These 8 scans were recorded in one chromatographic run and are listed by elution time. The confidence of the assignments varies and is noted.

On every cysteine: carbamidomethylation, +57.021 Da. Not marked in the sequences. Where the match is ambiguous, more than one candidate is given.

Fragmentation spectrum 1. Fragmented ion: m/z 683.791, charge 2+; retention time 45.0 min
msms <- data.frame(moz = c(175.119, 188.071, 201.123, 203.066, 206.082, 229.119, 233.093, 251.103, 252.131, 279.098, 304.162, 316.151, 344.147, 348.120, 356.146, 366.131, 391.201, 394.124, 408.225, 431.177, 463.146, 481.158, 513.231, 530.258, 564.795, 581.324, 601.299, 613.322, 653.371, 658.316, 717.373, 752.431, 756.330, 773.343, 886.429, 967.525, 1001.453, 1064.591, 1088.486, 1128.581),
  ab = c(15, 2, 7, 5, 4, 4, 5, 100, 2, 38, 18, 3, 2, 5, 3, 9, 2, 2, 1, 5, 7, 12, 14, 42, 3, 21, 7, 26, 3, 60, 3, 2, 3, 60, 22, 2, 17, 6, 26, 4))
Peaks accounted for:
  175.119 y1+
  304.162 y2+
  530.258 y4+
  601.299 y5+
  658.316 y6+
  773.343 y7+
  886.429 y8+
  1001.453 y9+
  1088.486 y10+
  279.098 b2+
  366.131 b3+
  481.158 b4+
  513.231 y4-NH3+
  348.120 b3-H2O+
  463.146 b4-H2O+
  251.103 a2+
  201.123 internal DI-CO
  203.066 internal SD
  229.119 internal DI
  316.151 internal SDI
  344.147 internal DID
  356.146 internal PEE
  431.177 internal SDID
Call: DYSDIDGAPEER (0.99)
PTMs: none
Formula: C56H83N15O25
Calculated monoisotopic mass: 1365.5685 Da

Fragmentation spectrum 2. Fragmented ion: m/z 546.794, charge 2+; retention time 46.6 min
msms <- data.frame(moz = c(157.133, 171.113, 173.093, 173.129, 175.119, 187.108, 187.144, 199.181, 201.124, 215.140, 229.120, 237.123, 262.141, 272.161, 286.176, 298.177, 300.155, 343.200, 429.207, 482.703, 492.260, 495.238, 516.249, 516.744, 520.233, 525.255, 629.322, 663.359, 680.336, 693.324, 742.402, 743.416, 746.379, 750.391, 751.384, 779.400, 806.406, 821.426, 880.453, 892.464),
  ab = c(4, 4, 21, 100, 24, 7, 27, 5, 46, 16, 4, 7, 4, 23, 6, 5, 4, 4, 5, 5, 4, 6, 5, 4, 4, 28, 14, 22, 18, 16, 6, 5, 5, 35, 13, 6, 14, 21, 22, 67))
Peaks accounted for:
  175.119 y1+
  663.359 y7+
  750.391 y8+
  821.426 y9+
  892.464 y10+
  201.124 b2+
  272.161 b3+
  343.200 b4+
  629.322 b8+
  173.129 a2+
  171.113 internal VA
Call: TVAASGAAAAFR (0.99)
PTMs: none
Formula: C47H77N15O15
Calculated monoisotopic mass: 1091.5724 Da

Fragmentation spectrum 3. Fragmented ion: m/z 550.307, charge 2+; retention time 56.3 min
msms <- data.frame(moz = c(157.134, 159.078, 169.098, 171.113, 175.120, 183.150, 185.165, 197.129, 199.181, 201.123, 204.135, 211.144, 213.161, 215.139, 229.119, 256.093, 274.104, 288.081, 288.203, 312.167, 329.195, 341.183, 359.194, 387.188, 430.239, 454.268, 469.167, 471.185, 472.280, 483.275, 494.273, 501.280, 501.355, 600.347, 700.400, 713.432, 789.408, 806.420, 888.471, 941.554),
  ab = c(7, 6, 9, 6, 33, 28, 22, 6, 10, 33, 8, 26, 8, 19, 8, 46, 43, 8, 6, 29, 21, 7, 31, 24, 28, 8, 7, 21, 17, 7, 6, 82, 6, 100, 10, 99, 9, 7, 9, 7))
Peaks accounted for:
  175.120 y1+
  329.195 y3+
  430.239 y4+
  501.280 y5+
  600.347 y6+
  713.432 y7+
  941.554 y9+
  159.078 b2+
  387.188 b4+
  312.167 y3-NH3+
  483.275 y5-H2O+
  359.194 a4+
  171.113 internal VA
  185.165 internal VI-CO
  201.123 internal EV-CO
  213.161 internal VI
  229.119 internal EV
Call: GTEVIVATPGR (0.50); or GTEIVVATPGR (0.25)

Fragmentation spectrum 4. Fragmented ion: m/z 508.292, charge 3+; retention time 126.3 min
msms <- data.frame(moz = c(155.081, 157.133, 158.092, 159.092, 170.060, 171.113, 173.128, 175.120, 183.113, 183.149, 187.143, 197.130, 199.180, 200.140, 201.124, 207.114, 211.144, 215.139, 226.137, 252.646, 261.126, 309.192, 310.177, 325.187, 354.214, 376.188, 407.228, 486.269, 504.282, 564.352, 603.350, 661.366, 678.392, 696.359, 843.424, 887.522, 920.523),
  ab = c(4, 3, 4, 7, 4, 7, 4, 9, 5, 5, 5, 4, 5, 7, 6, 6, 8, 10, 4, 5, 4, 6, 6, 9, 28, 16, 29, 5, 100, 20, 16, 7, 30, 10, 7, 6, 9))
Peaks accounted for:
  310.177 y2+
  407.228 y3+
  504.282 y4+
  252.646 y4++
  603.350 y5+
  354.214 b4+
  226.137 b5++
  564.352 b6+
  678.392 b7+
  920.523 b9+
  486.269 y4-H2O+
  661.366 b7-NH3+
  155.081 internal GP
  183.149 internal PL-CO
  197.130 internal VP
  211.144 internal PL
  325.187 internal PLN
Call: KGPAPLNLEVPPYK (0.99)
PTMs: none
Formula: C72H115N17O19
Calculated monoisotopic mass: 1521.8555 Da

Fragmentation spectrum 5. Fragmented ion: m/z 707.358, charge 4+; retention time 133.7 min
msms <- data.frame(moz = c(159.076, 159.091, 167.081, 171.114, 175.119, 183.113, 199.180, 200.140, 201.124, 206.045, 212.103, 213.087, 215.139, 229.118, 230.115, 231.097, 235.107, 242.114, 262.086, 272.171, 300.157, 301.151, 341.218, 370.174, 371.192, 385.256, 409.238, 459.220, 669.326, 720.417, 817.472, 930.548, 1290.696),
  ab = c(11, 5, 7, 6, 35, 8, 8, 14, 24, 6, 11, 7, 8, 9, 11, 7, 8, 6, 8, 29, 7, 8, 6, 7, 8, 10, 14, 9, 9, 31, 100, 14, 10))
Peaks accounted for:
  175.119 y1+
  385.256 y3+
  720.417 y6+
  817.472 y7+
  409.238 y7++
  930.548 y8+
  1290.696 y12+
  159.076 b2+
  230.115 b3+
  459.220 b6+
  212.103 b3-H2O+
  370.174 b5-H2O+
  669.326 b8-H2O+
  171.114 internal VA
  201.124 internal LD-CO
  213.087 internal TE-H2O
  229.118 internal LD
  231.097 internal TE
  235.107 internal AY
  300.157 internal ALD
  301.151 internal ASAA
  371.192 internal AALD
Call: ASASAALDAYQSATEVASSDLPPTHPIR (0.90)
PTMs: none
Formula: C121H192N34O44
Calculated monoisotopic mass: 2825.3832 Da

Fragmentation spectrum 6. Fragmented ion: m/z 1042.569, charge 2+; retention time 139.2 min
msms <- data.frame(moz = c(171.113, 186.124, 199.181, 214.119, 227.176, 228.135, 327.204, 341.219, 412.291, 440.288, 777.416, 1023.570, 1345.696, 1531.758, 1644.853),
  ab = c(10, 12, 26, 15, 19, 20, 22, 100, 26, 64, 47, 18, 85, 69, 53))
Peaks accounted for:
  777.416 y7+
  1345.696 y12+
  1531.758 y14+
  1644.853 y15+
  227.176 b2+
  341.219 b3+
  440.288 b4+
  199.181 a2+
  412.291 a4+
  171.113 internal IG
  186.124 internal KG
  214.119 internal NV
  228.135 internal IN
  327.204 internal INV
Call: IINVIGEPVDEKGPIFTDK (0.90)
PTMs: none
Formula: C95H154N22O30
Calculated monoisotopic mass: 2083.1201 Da

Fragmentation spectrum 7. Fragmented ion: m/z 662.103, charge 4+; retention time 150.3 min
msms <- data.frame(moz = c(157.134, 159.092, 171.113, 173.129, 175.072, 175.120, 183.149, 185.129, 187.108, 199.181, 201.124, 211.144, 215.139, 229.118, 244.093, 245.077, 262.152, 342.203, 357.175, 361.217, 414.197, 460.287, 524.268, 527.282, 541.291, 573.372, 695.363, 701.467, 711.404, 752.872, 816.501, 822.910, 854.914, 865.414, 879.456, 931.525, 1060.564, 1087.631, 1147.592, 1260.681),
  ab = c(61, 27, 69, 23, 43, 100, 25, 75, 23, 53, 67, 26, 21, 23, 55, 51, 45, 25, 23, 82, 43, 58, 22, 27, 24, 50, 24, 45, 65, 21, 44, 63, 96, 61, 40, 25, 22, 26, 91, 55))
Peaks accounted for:
  175.120 y1+
  262.152 y2+
  361.217 y3+
  460.287 y4+
  573.372 y5+
  701.467 y6+
  816.501 y7+
  931.525 y8+
  1060.564 y9+
  1147.592 y10+
  1260.681 y11+
  695.363 y12++
  752.872 y13++
  854.914 y15++
  171.113 b2+
  414.197 b4+
  527.282 b5+
  711.404 b7+
  822.910 y15-CH4SO++
  157.134 internal IA-CO
  173.129 internal LS-CO
  185.129 internal IA
  187.108 internal VS
  201.124 internal LS
  229.118 internal DI
  244.093 internal QD
  245.077 internal DE
  342.203 internal DII
  357.175 internal LQD
Call: GLQDIIAILGM[+15.9949]DELSEDDKLVVSR (0.90)
PTMs: oxidation on M11
Formula: C113H193N29O41S
Calculated monoisotopic mass: 2644.3629 Da

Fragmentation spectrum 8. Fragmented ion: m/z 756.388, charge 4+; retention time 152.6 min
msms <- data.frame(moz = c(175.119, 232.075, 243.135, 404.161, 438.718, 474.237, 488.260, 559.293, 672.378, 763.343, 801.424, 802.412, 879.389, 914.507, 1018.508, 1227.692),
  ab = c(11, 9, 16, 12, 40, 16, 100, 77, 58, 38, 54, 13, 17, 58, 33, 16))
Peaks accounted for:
  175.119 y1+
  488.260 y5+
  559.293 y6+
  672.378 y7+
  801.424 y8+
  914.507 y9+
  404.161 b5+
  763.343 b8+
  1018.508 b11+
  232.075 internal CA
  243.135 internal LE
Call: M[+15.9949]GAGAPVYLAAVLEYLCAEILELAGNAAR (0.90)
PTMs: oxidation on M1
Formula: C134H216N34O41S2
Calculated monoisotopic mass: 3021.5304 Da

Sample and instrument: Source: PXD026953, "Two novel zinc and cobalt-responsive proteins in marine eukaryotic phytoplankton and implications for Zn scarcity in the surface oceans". The study asks how marine diatoms respond at the proteome level to scarce zinc and cobalt, and identifies two Zn/Co responsive proteins (ZCRP-A and ZCRP-B). In this dataset, Thalassiosira pseudonana cultures grown with added zinc (no cobalt) or with a range of added cobalt (no zinc) were analysed by label-free global proteomics. Digestion: trypsin. Measured on Q Exactive.